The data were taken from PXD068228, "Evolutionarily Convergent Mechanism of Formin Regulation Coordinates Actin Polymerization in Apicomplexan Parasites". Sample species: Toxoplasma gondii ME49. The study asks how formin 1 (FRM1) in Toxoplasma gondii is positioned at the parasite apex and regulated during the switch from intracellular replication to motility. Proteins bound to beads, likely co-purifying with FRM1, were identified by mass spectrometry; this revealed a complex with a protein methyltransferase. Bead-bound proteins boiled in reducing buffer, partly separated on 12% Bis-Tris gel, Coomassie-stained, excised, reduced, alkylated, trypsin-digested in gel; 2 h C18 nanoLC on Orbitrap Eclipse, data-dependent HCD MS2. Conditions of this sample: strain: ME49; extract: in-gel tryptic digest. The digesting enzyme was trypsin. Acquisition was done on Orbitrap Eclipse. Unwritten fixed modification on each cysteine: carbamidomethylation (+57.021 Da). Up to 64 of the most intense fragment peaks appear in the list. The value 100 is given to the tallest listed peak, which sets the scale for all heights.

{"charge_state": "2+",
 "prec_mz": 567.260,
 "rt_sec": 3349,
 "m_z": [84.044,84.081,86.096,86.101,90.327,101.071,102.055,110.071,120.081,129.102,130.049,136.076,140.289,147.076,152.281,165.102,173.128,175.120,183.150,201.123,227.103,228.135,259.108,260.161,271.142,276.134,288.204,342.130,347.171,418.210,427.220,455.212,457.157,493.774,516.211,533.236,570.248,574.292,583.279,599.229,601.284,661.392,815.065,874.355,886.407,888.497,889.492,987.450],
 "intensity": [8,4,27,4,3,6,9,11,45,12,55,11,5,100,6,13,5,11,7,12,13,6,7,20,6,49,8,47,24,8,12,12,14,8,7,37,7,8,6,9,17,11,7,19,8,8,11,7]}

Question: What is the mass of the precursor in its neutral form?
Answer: From (m/z − 1.00728) × 2 we get 1132.505 Da.

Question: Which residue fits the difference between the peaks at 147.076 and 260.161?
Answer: The two peaks differ by 113.085; this matches leucine or isoleucine (L/I), residue mass 113.084.

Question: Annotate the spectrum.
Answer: [(147.076, "y1 +Q"), (260.161, "y2 +L"), (601.284, "y5 +PED"), (276.134, "b2 +FQ"), (347.171, "b3 +A"), (418.210, "b4 +A"), (533.236, "b5 +D"), (874.355, "b8 +PED"), (987.450, "b9 +L"), (130.049, "y1-NH3"), (583.279, "y5-H2O"), (259.108, "b2-NH3"), (516.211, "b5-NH3"), (227.103, "internal PE"), (271.142, "internal QAA"), (342.130, "internal DPE"), (455.212, "internal PEDL"), (457.157, "internal DPED"), (84.044, "immonium E-H2O"), (86.096, "immonium L/I"), (101.071, "immonium Q"), (102.055, "immonium E"), (120.081, "immonium F")]

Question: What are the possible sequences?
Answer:
#1 FQAADPEDLQ, 99%

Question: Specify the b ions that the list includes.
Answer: b2, b3, b4, b5, b8 and b9.

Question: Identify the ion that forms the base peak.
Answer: m/z 147.076 is labelled y1, which refers to the last residue (Q), charge 1+.